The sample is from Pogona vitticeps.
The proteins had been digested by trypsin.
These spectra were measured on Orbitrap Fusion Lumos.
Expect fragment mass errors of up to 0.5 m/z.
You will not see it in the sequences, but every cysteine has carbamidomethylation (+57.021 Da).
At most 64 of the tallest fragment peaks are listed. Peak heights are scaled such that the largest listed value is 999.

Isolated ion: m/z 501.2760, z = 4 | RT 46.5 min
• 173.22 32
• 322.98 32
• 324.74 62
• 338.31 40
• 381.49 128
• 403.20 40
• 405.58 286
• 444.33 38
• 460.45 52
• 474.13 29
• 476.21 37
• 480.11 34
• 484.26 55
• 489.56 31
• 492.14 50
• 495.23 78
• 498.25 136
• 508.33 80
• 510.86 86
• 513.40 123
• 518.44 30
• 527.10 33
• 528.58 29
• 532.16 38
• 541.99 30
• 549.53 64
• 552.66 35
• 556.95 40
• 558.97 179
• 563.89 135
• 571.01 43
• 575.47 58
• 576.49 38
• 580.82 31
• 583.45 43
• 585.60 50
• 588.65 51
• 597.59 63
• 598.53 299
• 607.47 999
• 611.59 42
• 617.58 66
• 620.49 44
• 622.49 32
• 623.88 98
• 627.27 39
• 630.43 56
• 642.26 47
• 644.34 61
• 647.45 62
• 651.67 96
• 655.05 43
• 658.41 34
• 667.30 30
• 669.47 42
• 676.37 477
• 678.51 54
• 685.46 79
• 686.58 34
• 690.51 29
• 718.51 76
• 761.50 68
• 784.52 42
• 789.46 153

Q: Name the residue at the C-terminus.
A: Arginine, symbol R.

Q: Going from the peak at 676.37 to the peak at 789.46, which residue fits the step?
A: The step is 113.09; leucine or isoleucine (L/I) has residue mass 113.08 and matches it.

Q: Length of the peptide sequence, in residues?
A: It contains 17 residues.

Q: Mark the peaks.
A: {"558.97": "y9++", "607.47": "y10++ +P", "405.58": "y10+++", "513.40": "b5", "676.37": "b6 +Y", "789.46": "b7 +I", "598.53": "y10-H2O++"}

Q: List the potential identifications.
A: IARGDYIPTQQDVLRTR - 0.99

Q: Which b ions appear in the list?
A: b5, b6 and b7.